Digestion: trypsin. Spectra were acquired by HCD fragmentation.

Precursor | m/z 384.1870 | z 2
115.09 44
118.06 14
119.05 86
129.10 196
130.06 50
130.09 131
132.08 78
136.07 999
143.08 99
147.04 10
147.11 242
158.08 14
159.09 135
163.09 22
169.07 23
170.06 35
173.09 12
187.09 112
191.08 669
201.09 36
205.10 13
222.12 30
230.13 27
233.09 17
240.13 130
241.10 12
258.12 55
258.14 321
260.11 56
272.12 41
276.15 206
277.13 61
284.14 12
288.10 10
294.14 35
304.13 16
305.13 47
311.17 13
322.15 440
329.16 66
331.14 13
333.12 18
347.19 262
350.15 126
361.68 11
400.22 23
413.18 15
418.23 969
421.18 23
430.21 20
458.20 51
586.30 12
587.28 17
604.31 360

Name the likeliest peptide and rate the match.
{"YWAAEK": 0.99}

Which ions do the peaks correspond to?
136.07 imm. Y
418.23 y4
322.15 a2
604.31 y5
258.14 y2-H2O
347.19 y3
147.11 y1
276.15 y2
129.10 y1-H2O
159.09 imm. W
130.09 y1-NH3
350.15 b2
143.08 int AA
329.16 int WAA
258.12 int WA
458.20 int WAAE
115.09 int AA-CO
272.12 int AAE
201.09 int AE
294.14 y5-NH3²⁺
230.13 int WA-CO
400.22 y4-H2O
421.18 b3
587.28 y5-NH3
586.30 y5-H2O
173.09 int AE-CO

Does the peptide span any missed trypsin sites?
No.